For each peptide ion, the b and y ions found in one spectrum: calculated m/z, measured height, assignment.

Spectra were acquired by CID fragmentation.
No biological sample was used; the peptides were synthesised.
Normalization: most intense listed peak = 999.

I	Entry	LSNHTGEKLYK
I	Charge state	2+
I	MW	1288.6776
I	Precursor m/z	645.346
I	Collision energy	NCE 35
# m/z | norm. int. | Ion
310.176 | 538 | y2
423.260 | 230 | y3
434.220 | 154 | b8²⁺
452.225 | 384 | b4
488.267 | 154 | y8²⁺
490.762 | 154 | b9²⁺
545.288 | 615 | y9²⁺
551.355 | 538 | y4
553.273 | 461 | b5
572.293 | 845 | b10²⁺
588.804 | 538 | y10²⁺
610.294 | 154 | b6
737.419 | 845 | y6
739.337 | 461 | b7
838.467 | 999 | y7
867.432 | 384 | b8
975.526 | 307 | y8
980.516 | 384 | b9
1089.569 | 154 | y9
1143.579 | 768 | b10
END

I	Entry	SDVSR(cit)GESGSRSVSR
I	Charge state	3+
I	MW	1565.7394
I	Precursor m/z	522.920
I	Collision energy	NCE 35
# m/z | norm. int. | Ion
175.119 | 10 | y1
203.066 | 60 | b2
273.630 | 20 | b5²⁺
302.135 | 100 | b3
302.680 | 20 | y5²⁺
374.707 | 30 | y7²⁺
389.167 | 50 | b4
418.223 | 100 | y8²⁺
448.251 | 20 | y4
482.744 | 70 | y9²⁺
511.255 | 999 | y10²⁺
546.252 | 40 | b5
589.797 | 130 | y11²⁺
633.313 | 529 | y12²⁺
682.847 | 320 | y13²⁺
732.316 | 20 | b7
740.361 | 10 | y14²⁺
END

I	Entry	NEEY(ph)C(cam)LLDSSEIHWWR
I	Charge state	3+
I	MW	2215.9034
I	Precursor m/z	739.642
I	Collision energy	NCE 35
# m/z | norm. int. | Ion
244.093 | 70 | b2
342.672 | 40 | y4²⁺
361.198 | 80 | y2
373.135 | 90 | b3
399.214 | 40 | y5²⁺
463.735 | 40 | y6²⁺
507.251 | 70 | y7²⁺
547.278 | 190 | y3
550.767 | 230 | y8²⁺
608.281 | 450 | y9²⁺
616.165 | 100 | b4
664.823 | 350 | y10²⁺
684.336 | 200 | y4
721.365 | 549 | y11²⁺
776.196 | 30 | b5
797.421 | 70 | y5
801.380 | 410 | y12²⁺
835.824 | 60 | b13²⁺
889.280 | 70 | b6
922.895 | 869 | y13²⁺
926.463 | 50 | y6
928.863 | 30 | b14²⁺
987.416 | 999 | y14²⁺
1002.364 | 70 | b7
1013.495 | 30 | y7
1021.903 | 10 | b15²⁺
1051.938 | 20 | y15²⁺
1100.527 | 80 | y8
1117.391 | 60 | b8
1204.423 | 10 | b9
1215.554 | 40 | y9
1291.455 | 20 | b10
1328.638 | 20 | y10
END

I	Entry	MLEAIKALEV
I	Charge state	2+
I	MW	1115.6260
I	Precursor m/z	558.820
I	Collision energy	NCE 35
# m/z | norm. int. | Ion
245.132 | 410 | b2
247.129 | 170 | y2
360.213 | 60 | y3
372.237 | 20 | y7²⁺
374.174 | 250 | b3
379.217 | 10 | b7²⁺
431.250 | 80 | y4
435.760 | 110 | b8²⁺
436.758 | 60 | y8²⁺
445.212 | 450 | b4
493.300 | 140 | y9²⁺
500.281 | 799 | b9²⁺
672.429 | 320 | y6
686.391 | 80 | b6
743.466 | 430 | y7
757.428 | 70 | b7
870.512 | 729 | b8
872.509 | 999 | y8
985.593 | 80 | y9
999.554 | 569 | b9
END

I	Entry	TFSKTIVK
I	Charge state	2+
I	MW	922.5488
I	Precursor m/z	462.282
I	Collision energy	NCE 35
# m/z | norm. int. | Ion
147.113 | 70 | y1
246.181 | 50 | y2
249.123 | 170 | b2
336.155 | 20 | b3
338.224 | 60 | y6²⁺
359.265 | 20 | y3
389.229 | 20 | b7²⁺
411.758 | 220 | y7²⁺
565.298 | 10 | b5
588.408 | 80 | y5
675.440 | 999 | y6
678.382 | 40 | b6
777.451 | 160 | b7
822.508 | 20 | y7
END

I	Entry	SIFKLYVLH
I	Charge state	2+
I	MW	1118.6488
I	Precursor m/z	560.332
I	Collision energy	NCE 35
# m/z | norm. int. | Ion
201.123 | 80 | b2
269.161 | 130 | y2
348.192 | 60 | b3
368.229 | 100 | y3
376.721 | 30 | b6²⁺
386.739 | 70 | y6²⁺
426.255 | 10 | b7²⁺
460.274 | 999 | y7²⁺
476.287 | 40 | b4
482.797 | 20 | b8²⁺
516.816 | 70 | y8²⁺
531.293 | 340 | y4
589.371 | 150 | b5
644.377 | 490 | y5
752.434 | 130 | b6
772.472 | 260 | y6
851.503 | 190 | b7
919.540 | 500 | y7
964.587 | 689 | b8
END

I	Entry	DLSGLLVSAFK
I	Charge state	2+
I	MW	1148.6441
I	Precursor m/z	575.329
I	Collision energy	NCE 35
# m/z | norm. int. | Ion
229.118 | 200 | b2
294.181 | 80 | y2
316.150 | 100 | b3
365.218 | 180 | y3
373.172 | 40 | b4
452.250 | 659 | y4
461.274 | 90 | y9²⁺
486.256 | 350 | b5
517.816 | 10 | y10²⁺
551.319 | 490 | y5
599.340 | 270 | b6
664.403 | 639 | y6
698.408 | 430 | b7
777.487 | 110 | y7
785.440 | 150 | b8
834.508 | 340 | y8
856.477 | 50 | b9
921.540 | 999 | y9
1003.546 | 160 | b10
END

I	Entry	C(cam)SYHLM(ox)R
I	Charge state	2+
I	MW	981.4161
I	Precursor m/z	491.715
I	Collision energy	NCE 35
# m/z | norm. int. | Ion
175.119 | 285 | y1
248.070 | 245 | b2
286.652 | 184 | y4²⁺
322.154 | 428 | y2
331.142 | 20 | b5²⁺
368.184 | 449 | y5²⁺
404.659 | 41 | b6²⁺
411.133 | 550 | b3
435.238 | 897 | y3
548.192 | 367 | b4
572.297 | 999 | y4
661.276 | 367 | b5
735.361 | 816 | y5
808.312 | 285 | b6
822.393 | 82 | y6
END

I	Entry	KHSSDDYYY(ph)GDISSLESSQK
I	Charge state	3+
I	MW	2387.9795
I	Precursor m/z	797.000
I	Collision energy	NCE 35
# m/z | norm. int. | Ion
362.203 | 60 | y3
433.217 | 10 | y8²⁺
440.225 | 10 | b4
449.235 | 170 | y4
489.759 | 40 | y9²⁺
498.707 | 60 | b8²⁺
547.272 | 20 | y10²⁺
555.252 | 20 | b5
575.783 | 20 | y11²⁺
578.278 | 250 | y5
620.221 | 210 | b9²⁺
648.732 | 90 | b10²⁺
670.279 | 60 | b6
691.362 | 170 | y6
697.298 | 120 | y12²⁺
706.246 | 769 | b11²⁺
762.788 | 999 | b12²⁺
778.394 | 599 | y7
806.304 | 60 | b13²⁺
833.342 | 70 | b7
849.820 | 150 | b14²⁺
860.361 | 30 | y14²⁺
865.426 | 789 | y8
906.362 | 210 | b15²⁺
917.875 | 30 | y15²⁺
970.883 | 659 | b16²⁺
975.388 | 30 | y16²⁺
978.510 | 140 | y9
996.406 | 110 | b8
1014.399 | 200 | b17²⁺
1018.904 | 20 | y17²⁺
1057.915 | 60 | b18²⁺
1062.420 | 20 | y18²⁺
1093.537 | 90 | y10
1121.944 | 170 | b19²⁺
1130.950 | 50 | y19²⁺
1150.559 | 120 | y11
1239.435 | 20 | b9
1393.588 | 30 | y12
1411.484 | 80 | b11
1524.568 | 10 | b12
END

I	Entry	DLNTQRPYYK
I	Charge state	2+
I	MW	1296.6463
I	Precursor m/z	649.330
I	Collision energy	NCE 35
# m/z | norm. int. | Ion
229.118 | 30 | b2
310.176 | 90 | y2
343.161 | 20 | b3
427.730 | 10 | y6²⁺
444.209 | 30 | b4
473.239 | 20 | y3
478.253 | 70 | y7²⁺
494.746 | 10 | b8²⁺
535.275 | 360 | y8²⁺
570.292 | 250 | y4
572.267 | 20 | b5
576.278 | 40 | b9²⁺
591.817 | 999 | y9²⁺
726.393 | 160 | y5
728.369 | 260 | b6
854.452 | 130 | y6
955.500 | 170 | y7
988.485 | 190 | b8
1069.542 | 110 | y8
1151.548 | 220 | b9
END

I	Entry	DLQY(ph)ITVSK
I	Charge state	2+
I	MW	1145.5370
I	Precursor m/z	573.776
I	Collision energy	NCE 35
# m/z | norm. int. | Ion
217.634 | 20 | y4²⁺
229.118 | 100 | b2
234.145 | 130 | y2
274.176 | 50 | y5²⁺
333.213 | 170 | y3
357.177 | 320 | b3
395.691 | 10 | y6²⁺
434.261 | 200 | y4
459.720 | 969 | y7²⁺
516.262 | 110 | y8²⁺
547.345 | 300 | y5
600.207 | 150 | b4
713.291 | 110 | b5
790.375 | 999 | y6
814.338 | 140 | b6
913.407 | 50 | b7
918.433 | 340 | y7
1000.439 | 150 | b8
END